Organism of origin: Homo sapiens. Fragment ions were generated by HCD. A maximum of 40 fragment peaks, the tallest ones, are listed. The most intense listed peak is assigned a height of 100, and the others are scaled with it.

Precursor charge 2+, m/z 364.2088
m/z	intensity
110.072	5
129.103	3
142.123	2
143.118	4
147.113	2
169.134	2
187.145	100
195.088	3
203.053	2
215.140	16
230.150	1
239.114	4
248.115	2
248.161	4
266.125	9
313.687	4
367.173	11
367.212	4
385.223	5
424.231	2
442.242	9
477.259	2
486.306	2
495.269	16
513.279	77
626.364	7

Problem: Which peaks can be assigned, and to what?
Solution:
110.072 Imm-H
129.103 y1-H2O
147.113 y1
187.145 a2
195.088 GH internal
215.140 b2
230.150 y2-H2O
239.114 HT internal
248.161 y2
266.125 AGH internal
313.687 y6++
367.173 AGHT internal
367.212 y3-H2O
385.223 y3
424.231 y4-H2O
442.242 y4
495.269 y5-H2O
513.279 y5
626.364 y6

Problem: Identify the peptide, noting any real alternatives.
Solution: TLAGHTK - very high

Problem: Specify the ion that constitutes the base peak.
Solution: Assignment for m/z 187.145: a2, i.e. the first 2 residues (TL), charge 1+, minus CO.

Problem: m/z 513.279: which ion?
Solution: The peak at m/z 513.279 belongs to y5, i.e. the last 5 residues (AGHTK), charge 1+.

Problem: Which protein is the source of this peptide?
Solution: WD repeat-containing protein 5 (WDR5, P61964), residues 40 to 46.